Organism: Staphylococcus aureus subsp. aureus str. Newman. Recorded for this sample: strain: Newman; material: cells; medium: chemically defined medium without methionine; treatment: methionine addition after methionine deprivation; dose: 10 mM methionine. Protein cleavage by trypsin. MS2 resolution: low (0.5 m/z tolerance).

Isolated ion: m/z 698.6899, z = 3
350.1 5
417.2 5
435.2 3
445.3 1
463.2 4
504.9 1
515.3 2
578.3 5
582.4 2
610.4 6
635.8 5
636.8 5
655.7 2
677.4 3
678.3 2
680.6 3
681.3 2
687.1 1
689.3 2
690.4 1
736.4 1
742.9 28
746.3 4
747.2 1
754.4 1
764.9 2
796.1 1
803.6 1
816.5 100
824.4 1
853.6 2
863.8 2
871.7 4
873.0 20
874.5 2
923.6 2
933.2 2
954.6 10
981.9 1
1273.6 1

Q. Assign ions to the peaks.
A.
- b3, 350.1
- b4, 463.2
- y9^2, 578.3
- b5, 610.4
- y10^2, 635.8
- y15^3, 636.8
- y12^2, 742.9
- y13^2, 816.5
- y7-H2O, 853.6
- y7, 871.7
- y14^2, 873.0
- y15^2, 954.6

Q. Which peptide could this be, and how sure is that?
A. ADYIFVDDFHPLIYTVR(+10.01)
Est. probability: 0.99
Other candidates: n/a

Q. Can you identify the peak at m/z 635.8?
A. The ion y10^2 gives the peak at m/z 635.8; it corresponds to the last 10 residues (DFHPLIYTVR), charge 2+.

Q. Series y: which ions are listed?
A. y7, y9, y10, y12, y13, y14 and y15.

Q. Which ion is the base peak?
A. Ion: y13^2. m/z: 816.5. Corresponds to the last 13 residues (FVDDFHPLIYTVR), charge 2+.